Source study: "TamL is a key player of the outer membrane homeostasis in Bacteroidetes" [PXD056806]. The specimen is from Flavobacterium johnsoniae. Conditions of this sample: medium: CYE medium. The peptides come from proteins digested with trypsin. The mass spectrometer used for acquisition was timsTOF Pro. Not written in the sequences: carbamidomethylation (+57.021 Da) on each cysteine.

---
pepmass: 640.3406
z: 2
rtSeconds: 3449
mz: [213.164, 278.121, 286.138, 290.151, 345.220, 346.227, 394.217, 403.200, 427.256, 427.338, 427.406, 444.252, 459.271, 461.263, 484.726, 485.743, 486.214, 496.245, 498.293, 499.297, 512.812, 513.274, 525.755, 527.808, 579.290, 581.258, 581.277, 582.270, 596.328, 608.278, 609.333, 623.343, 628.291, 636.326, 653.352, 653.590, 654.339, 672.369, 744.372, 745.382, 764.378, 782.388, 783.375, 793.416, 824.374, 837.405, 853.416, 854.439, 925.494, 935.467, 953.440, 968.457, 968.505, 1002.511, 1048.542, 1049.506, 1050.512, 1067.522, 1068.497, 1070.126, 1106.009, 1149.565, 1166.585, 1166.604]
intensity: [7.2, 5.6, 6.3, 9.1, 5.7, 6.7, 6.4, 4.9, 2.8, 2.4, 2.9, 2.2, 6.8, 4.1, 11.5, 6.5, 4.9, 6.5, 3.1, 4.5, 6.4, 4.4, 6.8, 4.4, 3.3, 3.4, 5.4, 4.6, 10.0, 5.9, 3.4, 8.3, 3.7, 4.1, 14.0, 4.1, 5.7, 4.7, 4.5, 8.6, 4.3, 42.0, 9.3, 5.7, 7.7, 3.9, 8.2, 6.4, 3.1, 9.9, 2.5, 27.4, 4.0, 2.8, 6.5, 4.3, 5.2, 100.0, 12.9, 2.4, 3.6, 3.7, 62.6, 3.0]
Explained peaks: 345.220 y3, 459.271 y4, 596.328 y5, 653.352 y6, 782.388 y7, 853.416 y8, 968.457 y9, 484.726 y9^2+, 1067.522 y10, 1166.585 y11, 213.164 b2, 427.256 b4, 498.293 b5, 935.467 b9, 1048.542 b10, 579.290 y5-NH3, 636.326 y6-NH3, 764.378 y7-H2O, 1049.506 y10-H2O, 1050.512 y10-NH3, 525.755 y10-NH3^2+, 1149.565 y11-NH3, 609.333 b6-H2O, 286.138 internal-VDA
Candidate: IVVDAEGHNLGR
Confidence in the match: very high
Lower-ranked matches: -
Mods: none
Formula: C54H90N18O18
Calculated monoisotopic mass: 1278.6680 Da
Matched intensity: 63%
Cleavages seen: 10 of 11
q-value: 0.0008
Taxon: Flavobacterium johnsoniae